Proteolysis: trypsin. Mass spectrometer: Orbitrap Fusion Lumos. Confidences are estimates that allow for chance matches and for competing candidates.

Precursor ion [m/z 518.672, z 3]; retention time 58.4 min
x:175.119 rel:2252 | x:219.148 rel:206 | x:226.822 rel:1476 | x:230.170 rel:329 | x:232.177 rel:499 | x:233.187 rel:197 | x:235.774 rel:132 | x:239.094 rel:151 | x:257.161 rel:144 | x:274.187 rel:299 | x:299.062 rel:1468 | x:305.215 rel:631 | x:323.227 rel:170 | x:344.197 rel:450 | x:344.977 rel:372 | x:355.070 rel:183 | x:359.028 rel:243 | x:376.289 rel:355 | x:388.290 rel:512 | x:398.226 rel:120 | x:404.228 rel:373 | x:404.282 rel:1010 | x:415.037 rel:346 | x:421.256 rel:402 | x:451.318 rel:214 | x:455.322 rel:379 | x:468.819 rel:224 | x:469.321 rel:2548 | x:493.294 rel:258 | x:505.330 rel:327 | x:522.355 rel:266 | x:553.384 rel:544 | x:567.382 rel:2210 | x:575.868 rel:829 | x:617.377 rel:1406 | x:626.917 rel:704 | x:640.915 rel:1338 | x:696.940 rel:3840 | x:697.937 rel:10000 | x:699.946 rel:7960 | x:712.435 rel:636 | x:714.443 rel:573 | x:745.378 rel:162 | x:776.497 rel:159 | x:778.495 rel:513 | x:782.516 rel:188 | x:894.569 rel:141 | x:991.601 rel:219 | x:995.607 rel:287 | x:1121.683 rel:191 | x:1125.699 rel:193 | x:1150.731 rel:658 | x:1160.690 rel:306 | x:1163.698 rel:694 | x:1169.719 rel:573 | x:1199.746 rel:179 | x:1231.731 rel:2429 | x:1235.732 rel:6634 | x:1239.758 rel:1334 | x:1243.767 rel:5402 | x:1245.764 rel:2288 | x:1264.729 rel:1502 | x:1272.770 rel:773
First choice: (+304.21)-VTK(+304.21)PVFVR - 99%
Modifications: a TMTpro tag on the N-terminus and a TMTpro tag on K3; Chemical formula: C61[13C]14H126N14[15N]4O16; Theoretical neutral mass: 1552.9950 Da; Intensity explained: 21%; Backbone bonds with an ion: 6 of 7; Precursor neutral mass: 1552.994 Da; Order not fixed by the main ion series: P4-V5
Labelled peaks: 469.321 = b3^2, 175.119 = y1, 567.382 = b5^2, 617.377 = y5, 640.915 = b6^2, 404.282 = b1, 575.868 = y7^2, 1150.731 = y7, 305.215 = intact tag, 421.256 = y3, 404.228 = y3-NH3, 376.289 = a1, 505.330 = b2, 274.187 = y2, 257.161 = y2-NH3